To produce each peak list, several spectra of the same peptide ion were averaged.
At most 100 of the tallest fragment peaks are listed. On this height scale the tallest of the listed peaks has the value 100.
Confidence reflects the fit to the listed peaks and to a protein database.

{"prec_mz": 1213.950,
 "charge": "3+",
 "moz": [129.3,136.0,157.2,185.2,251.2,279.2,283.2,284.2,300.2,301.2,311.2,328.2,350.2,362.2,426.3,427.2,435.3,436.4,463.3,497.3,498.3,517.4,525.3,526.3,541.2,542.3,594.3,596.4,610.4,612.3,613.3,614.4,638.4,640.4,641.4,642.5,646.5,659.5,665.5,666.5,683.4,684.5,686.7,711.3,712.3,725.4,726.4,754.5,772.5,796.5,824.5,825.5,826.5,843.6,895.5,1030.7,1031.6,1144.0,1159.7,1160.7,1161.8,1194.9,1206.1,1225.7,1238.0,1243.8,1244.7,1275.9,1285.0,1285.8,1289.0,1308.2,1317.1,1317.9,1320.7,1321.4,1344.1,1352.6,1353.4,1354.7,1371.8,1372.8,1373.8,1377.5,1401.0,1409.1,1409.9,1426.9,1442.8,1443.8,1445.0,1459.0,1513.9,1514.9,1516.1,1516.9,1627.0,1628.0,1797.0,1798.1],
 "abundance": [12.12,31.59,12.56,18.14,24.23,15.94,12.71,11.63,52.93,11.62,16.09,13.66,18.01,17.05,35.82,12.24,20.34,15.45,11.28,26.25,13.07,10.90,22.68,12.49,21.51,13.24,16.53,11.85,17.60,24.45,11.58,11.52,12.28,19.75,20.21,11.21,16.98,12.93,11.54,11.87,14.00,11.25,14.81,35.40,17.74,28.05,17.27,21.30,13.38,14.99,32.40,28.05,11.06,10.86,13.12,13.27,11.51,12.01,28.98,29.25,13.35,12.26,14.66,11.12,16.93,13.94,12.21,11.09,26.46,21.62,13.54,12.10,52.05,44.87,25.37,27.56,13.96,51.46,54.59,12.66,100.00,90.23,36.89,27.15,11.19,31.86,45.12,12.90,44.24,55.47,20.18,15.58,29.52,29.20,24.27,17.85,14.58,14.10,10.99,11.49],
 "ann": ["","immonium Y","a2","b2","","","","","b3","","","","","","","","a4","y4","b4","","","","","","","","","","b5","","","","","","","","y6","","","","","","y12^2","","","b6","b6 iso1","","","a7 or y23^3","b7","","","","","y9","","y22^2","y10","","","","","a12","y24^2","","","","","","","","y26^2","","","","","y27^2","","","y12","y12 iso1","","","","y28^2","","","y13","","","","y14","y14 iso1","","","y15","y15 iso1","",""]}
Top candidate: IADYFDVIAGTSTGALLASM[Oxidation]LAAPDENNRPLFAAK, probability 0.99
PTMs: oxidation on M20; Molecular formula: C162H255N41O52S; Theoretical neutral mass: 3638.8290 Da; Bonds covered: 18 of 34

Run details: Species of origin: Zea mays. The data were collected using HCD fragmentation. Fragment masses are of low resolution, good to about 0.5 m/z.